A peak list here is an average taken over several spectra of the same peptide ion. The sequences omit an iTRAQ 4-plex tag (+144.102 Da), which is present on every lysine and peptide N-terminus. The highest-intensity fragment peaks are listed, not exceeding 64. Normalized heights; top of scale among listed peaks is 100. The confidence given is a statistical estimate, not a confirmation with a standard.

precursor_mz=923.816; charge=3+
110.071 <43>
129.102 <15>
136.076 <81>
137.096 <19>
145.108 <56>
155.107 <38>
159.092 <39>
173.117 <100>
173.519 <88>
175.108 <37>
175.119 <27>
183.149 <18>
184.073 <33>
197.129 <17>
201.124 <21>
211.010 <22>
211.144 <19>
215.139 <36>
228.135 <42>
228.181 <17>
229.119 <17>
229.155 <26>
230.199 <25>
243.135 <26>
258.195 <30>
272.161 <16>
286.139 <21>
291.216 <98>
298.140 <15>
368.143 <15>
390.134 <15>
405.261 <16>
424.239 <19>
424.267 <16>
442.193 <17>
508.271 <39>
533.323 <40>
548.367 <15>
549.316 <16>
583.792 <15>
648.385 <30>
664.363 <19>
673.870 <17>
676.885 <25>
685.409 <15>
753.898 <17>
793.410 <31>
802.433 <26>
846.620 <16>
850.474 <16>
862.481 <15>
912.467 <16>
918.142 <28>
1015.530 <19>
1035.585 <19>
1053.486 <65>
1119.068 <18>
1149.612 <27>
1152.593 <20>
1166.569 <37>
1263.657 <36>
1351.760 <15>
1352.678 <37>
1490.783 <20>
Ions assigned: 145.108 tag ion, 175.119 y1+, 230.199 a1+, 258.195 b1+, 390.134 int MEE, 405.261 b2+, 533.323 b3+, 548.367 y3+, 664.363 b4+, 793.410 b5+, 802.433 y12++, 850.474 y13-NH3++, 918.142 prec-NH3+++, 1035.585 y7+, 1053.486 b7+, 1119.068 y17++, 1149.612 y8+, 1166.569 b8+, 1263.657 y9+, 1490.783 y11+
Top candidate: LFQMEEMLLNINNIMNETKR
Probability: 99%
Not ruled out: none
Mods: only the fixed ones
Molecular formula: C114[13C]6H201N31[15N]2O35S3
Calculated mass: 2768.4267 Da
Explained intensity: 31%
Bonds covered: 13 of 19
Stretches of unproven order: E6-M7, N10-I11, I14-E17, T18-K19

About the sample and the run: Species: Plasmodium falciparum. How were the ions fragmented? By HCD.